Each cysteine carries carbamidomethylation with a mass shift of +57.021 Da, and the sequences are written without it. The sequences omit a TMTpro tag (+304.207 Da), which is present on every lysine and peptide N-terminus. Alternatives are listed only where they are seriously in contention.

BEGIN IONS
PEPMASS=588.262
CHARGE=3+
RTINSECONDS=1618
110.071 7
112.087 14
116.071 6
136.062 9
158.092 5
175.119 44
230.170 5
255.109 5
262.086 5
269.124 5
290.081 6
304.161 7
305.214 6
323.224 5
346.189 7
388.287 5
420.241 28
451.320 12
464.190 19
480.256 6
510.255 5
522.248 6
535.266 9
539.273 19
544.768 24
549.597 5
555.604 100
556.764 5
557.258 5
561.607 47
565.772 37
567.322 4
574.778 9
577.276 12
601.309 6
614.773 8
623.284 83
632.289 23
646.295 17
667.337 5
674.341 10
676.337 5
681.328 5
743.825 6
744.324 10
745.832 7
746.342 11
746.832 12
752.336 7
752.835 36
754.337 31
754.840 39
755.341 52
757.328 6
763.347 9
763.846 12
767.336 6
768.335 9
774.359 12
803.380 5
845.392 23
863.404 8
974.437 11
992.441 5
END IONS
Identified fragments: 175.119 (y1 +R), 304.161 (y2 +E), 464.190 (y3 +C), 577.276 (y4 +I), 420.241 (b1 +D), 535.266 (b2 +D), 346.189 (b3 2+ +R), 510.255 (b6 2+ +EAQ), 158.092 (y1-NH3), 646.295 (y5-H3PO4), 774.359 (y6-H3PO4), 845.392 (y7-H3PO4), 974.437 (y8-H3PO4), 565.772 (y9-H3PO4 2+), 623.284 (y10-H3PO4 2+), 674.341 (b3-NH3), 803.380 (b4-NH3), 544.768 (b7-H3PO4 2+), 601.309 (b8-H3PO4 2+), 681.328 (b9-H3PO4 2+), 555.604 (precursor-H3PO4 3+), 262.086 (int CE-CO), 290.081 (int CE), 112.087 (imm. R-NH3), 305.214 (cleaved tag)
Match: DDREAQS(ph)ICER
Conf.: firm
Modifications: phosphorylation on S7 | Elemental formula: C60[13C]7H113N20[15N]2O29PS | Monoisotopic mass: 1761.7678 Da | Matched intensity: 51% | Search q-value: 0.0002 | Observed mass: 1761.764 Da

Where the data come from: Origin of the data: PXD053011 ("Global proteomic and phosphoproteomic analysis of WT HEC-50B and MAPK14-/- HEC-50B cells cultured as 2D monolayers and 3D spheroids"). In terms of species, the sample is from Homo sapiens. Experimental condition: strain: HEC-50B; material: cells; time: 12 days culture; extract: phosphopeptides (Fe-NTA enrichment); mixed conditions: wild type and MAPK14 knockout, 2D monolayer and 3D spheroid; fraction: 1. The proteins underwent trypsin digestion. Acquisition details: instrument Orbitrap Exploris 480, fragmentation HCD.